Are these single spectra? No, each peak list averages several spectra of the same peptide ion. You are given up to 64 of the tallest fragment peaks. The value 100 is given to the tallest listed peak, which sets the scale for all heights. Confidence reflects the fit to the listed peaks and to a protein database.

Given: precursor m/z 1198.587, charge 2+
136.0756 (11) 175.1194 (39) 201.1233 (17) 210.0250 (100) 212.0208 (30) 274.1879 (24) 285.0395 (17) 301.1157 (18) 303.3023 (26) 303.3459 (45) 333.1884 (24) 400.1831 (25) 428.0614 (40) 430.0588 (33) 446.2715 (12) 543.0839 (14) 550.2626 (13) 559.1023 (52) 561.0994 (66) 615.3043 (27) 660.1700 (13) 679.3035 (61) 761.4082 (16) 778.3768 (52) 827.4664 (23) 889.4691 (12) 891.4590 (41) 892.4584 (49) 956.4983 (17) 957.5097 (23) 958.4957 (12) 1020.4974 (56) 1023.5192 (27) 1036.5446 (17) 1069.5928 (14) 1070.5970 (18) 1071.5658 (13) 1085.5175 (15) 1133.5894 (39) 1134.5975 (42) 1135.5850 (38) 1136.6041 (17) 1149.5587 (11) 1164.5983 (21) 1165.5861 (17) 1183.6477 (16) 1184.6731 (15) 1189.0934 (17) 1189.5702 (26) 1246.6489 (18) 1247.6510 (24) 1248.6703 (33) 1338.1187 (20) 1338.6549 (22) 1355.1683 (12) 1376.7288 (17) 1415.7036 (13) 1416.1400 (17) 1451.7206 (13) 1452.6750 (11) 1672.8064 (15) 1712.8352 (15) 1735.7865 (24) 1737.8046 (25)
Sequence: VDGGAVANNFLM(carb)QFQSDILGTR
Confidence: 90%
Modifications: carbamylation on M12
Formula: C103H162N30O34S
Monoisotopic mass: 2395.1590 Da
Matched intensity: 16%
Backbone bonds with an ion: 11 of 21
Species: Escherichia coli
Residues the ladder does not order: V1-A5, V6-N8, N9-F10, S16-I18, G20-T21
Annotated peaks: 175.12 y1, 333.19 y3, 400.18 b5, 446.27 y4, 761.41 y7, 889.47 y8, 1036.54 y9, 1164.60 y10, 1165.59 y10 M+1, 1189.57 precursor-H2O^2, 1338.65 y11, 1451.72 y12, 1712.84 y14

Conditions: This one is from Escherichia coli. Precursors were fragmented using HCD.